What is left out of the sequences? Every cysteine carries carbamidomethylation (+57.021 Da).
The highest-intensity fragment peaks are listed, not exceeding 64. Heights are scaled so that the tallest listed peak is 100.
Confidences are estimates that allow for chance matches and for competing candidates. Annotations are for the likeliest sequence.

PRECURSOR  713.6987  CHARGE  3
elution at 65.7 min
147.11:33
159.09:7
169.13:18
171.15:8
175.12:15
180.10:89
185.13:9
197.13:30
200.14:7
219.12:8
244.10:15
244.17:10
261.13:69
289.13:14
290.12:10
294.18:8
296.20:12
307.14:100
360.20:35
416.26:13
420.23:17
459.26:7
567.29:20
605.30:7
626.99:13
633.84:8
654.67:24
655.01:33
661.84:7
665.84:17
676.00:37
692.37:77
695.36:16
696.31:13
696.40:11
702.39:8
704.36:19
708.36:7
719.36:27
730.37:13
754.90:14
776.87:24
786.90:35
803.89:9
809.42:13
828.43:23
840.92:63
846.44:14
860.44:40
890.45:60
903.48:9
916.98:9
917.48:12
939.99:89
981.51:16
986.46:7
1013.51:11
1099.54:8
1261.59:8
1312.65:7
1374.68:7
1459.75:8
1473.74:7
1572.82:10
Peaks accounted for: 147.11 y1; 307.14 y2; 420.23 y3; 567.29 y4; 809.42 y6; 605.30 y9(2+); 719.36 y11(2+); 776.87 y12(2+); 840.92 y13(2+); 890.45 y14(2+); 939.99 y15(2+); 626.99 y15(3+); 1013.51 y16(2+); 676.00 y16(3+); 261.13 b2; 360.20 b3; 459.26 b4; 294.18 b5(2+); 702.39 b6; 665.84 b11(2+); 786.90 b13(2+); 860.44 b14(2+); 916.98 b15(2+); 289.13 y2-18; 290.12 y2-17; 981.51 y16-64(2+); 197.13 b2-64; 296.20 b3-64; 1312.65 b11-18; 692.37 prec-64(3+); 917.48 b15(2+) M+1
Top hit: IM(+15.99)VVKDVEREDIEFICK, 99%
Modified residues: oxidation on M2 | Molecular formula: C93H155N23O30S2 | Theoretical neutral mass: 2138.0752 Da | Error: -0.4 ppm | Explained intensity: 66% | Bonds covered: 12 of 16 | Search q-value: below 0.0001 | Source protein: T-complex protein 1 subunit delta (Cct4, P80315) | Location: 322-338 | Organism: Mus musculus | Residues the ladder does not order: V7-E8, R9-D11, I12-E13

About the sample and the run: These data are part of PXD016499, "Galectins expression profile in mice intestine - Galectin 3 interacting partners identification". The specimen is from Mus musculus. Experimental condition: strain: C57BL/6; material: jejunum enterocytes. The digesting enzyme was trypsin. MS2 fragmentation method: HCD.